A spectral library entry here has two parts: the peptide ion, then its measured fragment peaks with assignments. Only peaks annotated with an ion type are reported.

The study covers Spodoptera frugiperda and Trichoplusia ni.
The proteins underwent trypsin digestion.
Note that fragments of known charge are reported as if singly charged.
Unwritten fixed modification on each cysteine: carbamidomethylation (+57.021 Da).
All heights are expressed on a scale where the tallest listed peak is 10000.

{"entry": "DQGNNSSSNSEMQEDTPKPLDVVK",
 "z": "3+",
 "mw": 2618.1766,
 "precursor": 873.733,
 "mass": [129.10, 130.09, 147.11, 172.07, 184.07, 199.07, 202.08, 217.08, 226.08, 226.15, 227.07, 233.10, 244.09, 246.18, 260.11, 261.09, 283.10, 301.11, 326.17, 345.25, 398.13, 425.24, 460.28, 512.17, 524.31, 551.32, 650.39, 670.41, 895.56, 993.48, 996.61, 1111.64, 1240.68, 1351.72, 1368.74, 1499.78, 1628.82, 1715.85, 1829.90, 1899.91, 1916.93, 2091.00],
 "intensity": [5128, 3996, 6603, 1523, 1366, 1184, 2989, 1480, 2761, 3269, 4120, 4730, 9890, 3762, 1307, 9175, 1131, 3199, 2000, 3384, 1160, 2467, 1853, 1711, 1467, 1320, 2852, 10000, 7538, 1119, 4533, 3375, 4156, 2714, 1657, 2558, 1919, 3780, 2568, 1270, 3908, 2179],
 "ion": ["y1-H2O", "y1-NH3", "y1", "int. GN", "int. NS-H2O", "int. SE-H2O", "int. NS", "int. SE", "b2-H2O", "int. PK", "b2-NH3", "int. EM-CO", "b2", "y2", "int. MQ", "int. EM", "b3-H2O", "b3", "int. PLD", "y3", "b4-NH3", "int. PLDV", "y4", "b5-NH3", "int. PLDVV", "int. PKPLD", "int. PKPLDV", "y6", "y8", "y18-H2O²⁺", "y9", "y10", "y11", "y12-NH3", "y12", "y13", "y14", "y15", "y16", "y17-NH3", "y17", "y19"]}
How sure: high, 99%

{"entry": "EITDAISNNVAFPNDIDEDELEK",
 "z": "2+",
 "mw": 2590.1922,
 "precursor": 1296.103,
 "mass": [129.10, 130.09, 147.11, 185.13, 202.08, 212.10, 215.14, 217.08, 225.12, 229.09, 243.13, 245.08, 258.15, 276.16, 288.12, 300.16, 326.17, 327.13, 330.17, 358.16, 389.24, 401.20, 415.19, 440.21, 441.20, 459.21, 489.15, 500.27, 502.25, 512.24, 518.28, 530.25, 555.24, 625.32, 633.31, 643.33, 684.28, 744.34, 762.35, 877.38, 941.42, 990.46, 1105.49, 1299.57, 1316.58, 1463.65, 1534.69],
 "intensity": [800, 626, 1212, 666, 957, 737, 3088, 2888, 1016, 621, 2329, 995, 1592, 1539, 5244, 840, 1721, 3191, 849, 709, 1526, 2571, 1796, 1421, 4866, 1593, 750, 745, 1781, 5161, 2006, 6206, 2257, 1166, 2380, 1344, 968, 706, 2666, 2593, 734, 1720, 838, 757, 10000, 2893, 2964],
 "ion": ["y1-H2O", "y1-NH3", "y1", "int. AI", "int. SN", "int. PN", "a2", "int. TD", "b2-H2O", "int. NN", "b2", "int. DE", "y2-H2O", "y2", "int. TDA", "int. DAI", "b3-H2O", "int. PND", "int. ITD", "int. IDE", "y3", "int. ITDA", "int. SNNV", "int. PNDI", "b4-H2O", "b4", "int. DEDE", "y4-H2O", "a5", "b5-H2O", "y4", "b5", "int. PNDID", "b6-H2O", "y5", "b6", "int. PNDIDE", "y6-H2O", "y6", "y7", "b9-NH3", "y8", "y9", "y11-NH3", "y11", "y12", "y13"]}
How sure: high, 99%

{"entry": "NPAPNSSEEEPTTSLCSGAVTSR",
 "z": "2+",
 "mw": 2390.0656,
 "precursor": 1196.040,
 "mass": [141.10, 169.10, 175.12, 184.11, 195.08, 212.10, 262.15, 265.13, 266.11, 281.12, 283.14, 299.13, 363.20, 380.19, 386.17, 462.27, 515.21, 533.30, 590.33, 644.25, 677.36, 837.39, 950.47, 1037.50, 1045.97, 1054.97, 1138.55, 1139.02, 1239.60, 1318.65, 1319.64, 1336.65, 1447.69, 1448.68, 1465.69, 1594.74, 1705.78, 1723.78, 1810.81, 1897.84, 2091.92, 2108.95, 2111.92],
 "intensity": [212, 212, 521, 845, 1967, 6226, 479, 1029, 3523, 364, 1986, 1199, 1102, 187, 294, 602, 604, 245, 583, 616, 865, 1494, 994, 998, 186, 768, 1055, 195, 464, 261, 395, 10000, 175, 174, 2235, 1680, 197, 429, 963, 583, 509, 2993, 210],
 "ion": ["int. PA-CO", "int. PA", "y1", "a2", "b2-NH3", "b2", "y2", "b3-H2O", "b3-NH3", "int. PNS-H2O", "b3", "int. PNS", "y3", "b4", "int. PNSS", "y4", "int. PNSSE", "y5", "y6", "int. PNSSEE", "y7", "y8", "y9", "y10", "y20-H2O²⁺", "y20²⁺", "y11", "y22²⁺", "y12", "y13-H2O", "y13-NH3", "y13", "y14-H2O", "y14-NH3", "y14", "y15", "y16-H2O", "y16", "y17", "y18", "y20-NH3", "y20", "b21-H2O"]}
How sure: high, 99%